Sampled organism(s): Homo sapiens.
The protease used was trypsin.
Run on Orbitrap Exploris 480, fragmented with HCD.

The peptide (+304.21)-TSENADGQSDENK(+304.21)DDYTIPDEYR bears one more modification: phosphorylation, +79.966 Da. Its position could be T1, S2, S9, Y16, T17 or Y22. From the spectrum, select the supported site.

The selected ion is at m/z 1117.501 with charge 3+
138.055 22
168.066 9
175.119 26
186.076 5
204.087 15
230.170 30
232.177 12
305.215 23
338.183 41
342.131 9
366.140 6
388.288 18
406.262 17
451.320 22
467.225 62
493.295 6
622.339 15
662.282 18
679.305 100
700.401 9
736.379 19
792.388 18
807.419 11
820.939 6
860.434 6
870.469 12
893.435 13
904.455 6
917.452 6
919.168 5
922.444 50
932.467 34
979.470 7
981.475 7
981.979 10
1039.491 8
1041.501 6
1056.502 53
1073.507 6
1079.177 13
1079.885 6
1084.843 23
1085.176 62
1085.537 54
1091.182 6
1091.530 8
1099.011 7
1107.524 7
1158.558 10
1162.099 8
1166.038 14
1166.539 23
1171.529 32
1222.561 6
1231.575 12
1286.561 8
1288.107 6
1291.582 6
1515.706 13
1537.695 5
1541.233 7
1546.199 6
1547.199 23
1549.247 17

The fragment evidence, b3 at 622.339, b4 at 736.379 and b6 at 922.444, agrees with S9 but not with S2. The ion evidence from y8 at 1056.502, y9 at 1171.529 and y10 at 1286.561 matches a modified S9 and not a modification on Y16. S9, not T1, is consistent with b1 at 406.262, b4 at 736.379 and b6 at 922.444. (+304.21)-TSENADGQS(+79.97)DENK(+304.21)DDYTIPDEYR, modified at S9.

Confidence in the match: 99%
What each peak is: 175.119 [y1], 305.215 [tag ion], 338.183 [y2], 342.131 [int. PDE], 406.262 [b1], 467.225 [y3], 493.295 [b2], 622.339 [b3], 662.282 [y5-NH3], 679.305 [y5], 736.379 [b4], 792.388 [y6], 807.419 [b5], 893.435 [y7], 922.444 [b6], 979.470 [b7], 981.475 [y13²⁺], 981.979 [y13²⁺ iso1], 1041.501 [b14-H3PO4²⁺], 1056.502 [y8], 1073.507 [y15-H3PO4²⁺], 1084.843 [precursor-H3PO4³⁺], 1085.176 [precursor-H3PO4³⁺ iso1], 1099.011 [b15-H3PO4²⁺], 1107.524 [b8], 1166.038 [y17-H3PO4²⁺], 1166.539 [y17-H3PO4²⁺ iso1], 1171.529 [y9], 1286.561 [y10], 1291.582 [b10-H3PO4]